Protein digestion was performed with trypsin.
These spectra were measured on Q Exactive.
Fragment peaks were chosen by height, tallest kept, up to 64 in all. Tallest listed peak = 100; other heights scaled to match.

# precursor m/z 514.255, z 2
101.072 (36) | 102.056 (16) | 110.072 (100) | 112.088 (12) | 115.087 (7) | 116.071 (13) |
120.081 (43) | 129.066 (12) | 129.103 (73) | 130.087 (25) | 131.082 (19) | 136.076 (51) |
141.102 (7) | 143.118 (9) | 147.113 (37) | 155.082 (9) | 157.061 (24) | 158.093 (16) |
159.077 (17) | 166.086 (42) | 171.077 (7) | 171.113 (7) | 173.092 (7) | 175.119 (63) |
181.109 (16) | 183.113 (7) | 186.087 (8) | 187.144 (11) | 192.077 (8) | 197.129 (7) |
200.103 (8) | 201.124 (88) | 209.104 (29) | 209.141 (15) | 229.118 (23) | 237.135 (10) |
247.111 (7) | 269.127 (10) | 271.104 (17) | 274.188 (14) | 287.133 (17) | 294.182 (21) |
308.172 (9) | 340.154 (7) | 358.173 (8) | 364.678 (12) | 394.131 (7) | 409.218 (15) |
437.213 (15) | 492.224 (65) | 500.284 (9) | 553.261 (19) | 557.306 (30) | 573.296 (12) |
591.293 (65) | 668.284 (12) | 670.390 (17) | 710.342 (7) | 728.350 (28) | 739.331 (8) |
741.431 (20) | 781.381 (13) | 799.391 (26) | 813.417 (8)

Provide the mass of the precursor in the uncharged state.
Subtract 1.00728 from the m/z and multiply the result by 2: 1026.495 Da.

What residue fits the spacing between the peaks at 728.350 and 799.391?
With a residue mass of 71.037, alanine (A) matches the gap of 71.041.

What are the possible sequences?
1. DIAHVGMER: 99%

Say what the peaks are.
  102.056 imm(E)
  110.072 imm(H)
  112.088 imm(R-NH3)
  158.093 y1-NH3
  175.119 y1
  201.124 a2
  229.118 b2
  287.133 y2-NH3
  308.172 int. AHV
  364.678 y6 2+
  409.218 a4
  437.213 b4
  492.224 y4
  591.293 y5
  710.342 y6-H2O
  728.350 y6
  781.381 y7-H2O
  799.391 y7
Another precursor seems to contribute: SAQALGPEVR (2+), giving b2 159.077, y2 274.188, b4 358.173, y4 500.284, y5 557.306, y6 670.390